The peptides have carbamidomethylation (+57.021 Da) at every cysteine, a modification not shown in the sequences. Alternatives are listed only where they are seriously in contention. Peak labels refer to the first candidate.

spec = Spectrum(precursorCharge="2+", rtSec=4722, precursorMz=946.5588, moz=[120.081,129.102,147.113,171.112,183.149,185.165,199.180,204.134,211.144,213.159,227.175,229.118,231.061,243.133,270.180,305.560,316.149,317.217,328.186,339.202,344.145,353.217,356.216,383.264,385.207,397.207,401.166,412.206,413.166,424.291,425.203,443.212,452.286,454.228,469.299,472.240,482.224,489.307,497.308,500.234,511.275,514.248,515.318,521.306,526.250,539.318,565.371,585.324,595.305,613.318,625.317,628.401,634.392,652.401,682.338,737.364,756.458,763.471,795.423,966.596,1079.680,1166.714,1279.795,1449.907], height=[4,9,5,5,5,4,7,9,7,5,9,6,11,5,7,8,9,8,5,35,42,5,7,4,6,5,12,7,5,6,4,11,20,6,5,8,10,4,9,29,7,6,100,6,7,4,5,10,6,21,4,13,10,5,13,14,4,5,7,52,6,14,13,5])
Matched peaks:
m/z 129.102: y1-H2O
m/z 147.113: y1
m/z 171.112: internal-GI
m/z 183.149: internal-LP-CO
m/z 185.165: internal-LV-CO
m/z 199.180: internal-II-CO
m/z 204.134: y2
m/z 211.144: internal-LP
m/z 213.159: internal-LV
m/z 227.175: internal-II
m/z 229.118: internal-DL
m/z 231.061: b2
m/z 270.180: internal-LVG
m/z 316.149: a3
m/z 317.217: y3
m/z 328.186: internal-DLV
m/z 339.202: internal-PLQ
m/z 344.145: b3
m/z 383.264: internal-LVGI
m/z 385.207: internal-DLVG
m/z 425.203: b4-H2O
m/z 443.212: b4
m/z 452.286: internal-LPLQ
m/z 472.240: a5
m/z 482.224: b5-H2O
m/z 497.308: y5-H2O
m/z 500.234: b5
m/z 515.318: y5
m/z 585.324: a6
m/z 595.305: b6-H2O
m/z 613.318: b6
m/z 628.401: y6
m/z 756.458: y7
m/z 795.423: b8-H2O
m/z 966.596: y9
m/z 1079.680: y10
m/z 1166.714: y11
m/z 1279.795: y12
m/z 1449.907: y14
ID: DDLVGIISLPLQIPTLGK
Est. probability: 99%
Mods: none
Chemical formula: C87H150N20O26
Calculated monoisotopic mass: 1891.1030 Da
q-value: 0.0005
Organism: Mus musculus
Observed mass: 1891.103 Da
Termini: one end was not made by the enzyme
Order not fixed by the main ion series: P10-L11, P14-T15

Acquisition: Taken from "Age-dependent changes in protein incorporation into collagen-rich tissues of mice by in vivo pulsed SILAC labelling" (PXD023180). Sample from Mus musculus. Experimental condition: treatment: pulsed SILAC heavy lysine diet. The digesting enzyme was trypsin. Fragmentation was done with HCD.